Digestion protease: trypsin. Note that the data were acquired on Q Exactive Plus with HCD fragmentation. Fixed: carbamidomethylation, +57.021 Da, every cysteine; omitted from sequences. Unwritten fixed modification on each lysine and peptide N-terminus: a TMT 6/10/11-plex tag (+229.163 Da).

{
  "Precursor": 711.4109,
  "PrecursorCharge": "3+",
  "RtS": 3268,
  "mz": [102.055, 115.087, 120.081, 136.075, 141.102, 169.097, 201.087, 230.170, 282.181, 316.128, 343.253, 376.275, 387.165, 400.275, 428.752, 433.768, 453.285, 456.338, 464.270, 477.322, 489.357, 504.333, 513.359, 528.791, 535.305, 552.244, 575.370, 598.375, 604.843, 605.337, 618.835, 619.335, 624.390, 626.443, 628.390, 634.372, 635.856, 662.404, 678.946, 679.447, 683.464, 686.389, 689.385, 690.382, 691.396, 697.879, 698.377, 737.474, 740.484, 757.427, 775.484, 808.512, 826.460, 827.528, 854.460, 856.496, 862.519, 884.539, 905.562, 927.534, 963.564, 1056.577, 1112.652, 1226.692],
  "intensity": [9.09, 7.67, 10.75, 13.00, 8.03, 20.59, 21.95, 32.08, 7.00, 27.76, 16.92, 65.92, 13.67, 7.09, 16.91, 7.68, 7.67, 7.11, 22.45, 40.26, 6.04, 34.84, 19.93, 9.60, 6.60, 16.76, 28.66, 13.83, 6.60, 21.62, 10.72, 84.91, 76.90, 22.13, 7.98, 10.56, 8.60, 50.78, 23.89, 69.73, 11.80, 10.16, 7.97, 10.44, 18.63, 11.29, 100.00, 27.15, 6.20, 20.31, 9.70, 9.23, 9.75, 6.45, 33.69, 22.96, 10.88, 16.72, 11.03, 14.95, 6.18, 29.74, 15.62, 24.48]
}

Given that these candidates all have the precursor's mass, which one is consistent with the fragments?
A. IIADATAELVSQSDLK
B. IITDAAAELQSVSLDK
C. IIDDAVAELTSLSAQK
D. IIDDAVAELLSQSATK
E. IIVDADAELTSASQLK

C, namely IIDDAVAELTSLSAQK. Matched b and y fragment ions: 4 for A, 3 for B, 14 for C, 10 for D and 10 for E.

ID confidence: 99%
Fragment assignments: y1 at 376.275 | y2 at 504.333 | y3 at 575.370 | y4 at 662.404 | y5 at 775.484 | y6 at 862.519 | y7 at 963.564 | b1 at 343.253 | b2 at 456.338 | b4 at 686.389 | b5 at 757.427 | b6 at 856.496 | b7 at 927.534 | b8 at 1056.577 | imm E at 102.055 | whole tag at 230.170